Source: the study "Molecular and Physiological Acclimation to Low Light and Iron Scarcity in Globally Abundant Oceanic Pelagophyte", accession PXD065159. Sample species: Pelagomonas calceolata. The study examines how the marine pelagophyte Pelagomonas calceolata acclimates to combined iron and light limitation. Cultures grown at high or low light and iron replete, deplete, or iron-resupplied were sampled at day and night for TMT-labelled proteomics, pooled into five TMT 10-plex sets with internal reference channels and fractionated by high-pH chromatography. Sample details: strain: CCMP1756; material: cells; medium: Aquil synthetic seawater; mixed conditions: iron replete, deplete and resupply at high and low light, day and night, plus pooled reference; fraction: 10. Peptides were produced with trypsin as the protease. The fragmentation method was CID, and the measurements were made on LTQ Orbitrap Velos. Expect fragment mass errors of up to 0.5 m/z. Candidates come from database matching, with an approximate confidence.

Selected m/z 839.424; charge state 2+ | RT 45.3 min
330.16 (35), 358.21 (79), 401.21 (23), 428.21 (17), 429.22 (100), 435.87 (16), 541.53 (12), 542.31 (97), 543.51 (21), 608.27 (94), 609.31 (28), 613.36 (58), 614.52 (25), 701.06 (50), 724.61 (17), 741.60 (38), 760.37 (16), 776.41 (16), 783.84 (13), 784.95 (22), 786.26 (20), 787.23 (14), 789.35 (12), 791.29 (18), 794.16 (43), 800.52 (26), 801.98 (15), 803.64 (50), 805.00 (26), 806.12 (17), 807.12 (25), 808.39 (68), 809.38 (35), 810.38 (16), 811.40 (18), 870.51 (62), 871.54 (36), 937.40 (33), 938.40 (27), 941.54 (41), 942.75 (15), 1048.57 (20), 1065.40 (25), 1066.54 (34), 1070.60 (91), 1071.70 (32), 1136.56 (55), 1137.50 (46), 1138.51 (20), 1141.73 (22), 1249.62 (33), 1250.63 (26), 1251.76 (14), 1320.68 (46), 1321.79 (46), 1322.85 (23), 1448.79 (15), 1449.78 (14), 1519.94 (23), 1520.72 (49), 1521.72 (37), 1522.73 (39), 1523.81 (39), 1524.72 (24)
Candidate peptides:
#1 [TMT6plex]-QALAQEAEAC[Carbamidomethyl]TTR - firm
Elemental formula: C65[13C]4H117N20[15N]O25S; Backbone bonds with an ion: 9 of 12; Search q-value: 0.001; Residues the ladder does not order: C10-R13
Assigned peaks:
a(1)+ 330.16
b(1)+ 358.21
a(2)+ 401.21
b(2)+ 429.22
b(3)+ 542.31
b(3)+ 13C 543.51
y(5)+ 608.27
y(5)+ 13C 609.31
b(4)+ 613.36
b(4)+ 13C 614.52
b(5)+ 741.60
y(7)-NH3+ 791.29
y(7)+ 808.39
y(7)+ 13C 809.38
b(6)+ 870.51
b(6)+ 13C 871.54
y(8)+ 937.40
b(7)+ 941.54
y(9)+ 1065.40
b(8)+ 1070.60
b(8)+ 13C 1071.70
y(10)+ 1136.56
y(10)+ 13C 1137.50
b(9)+ 1141.73
y(11)+ 1249.62
y(11)+ 13C 1250.63
y(12)+ 1320.68
y(12)+ 13C 1321.79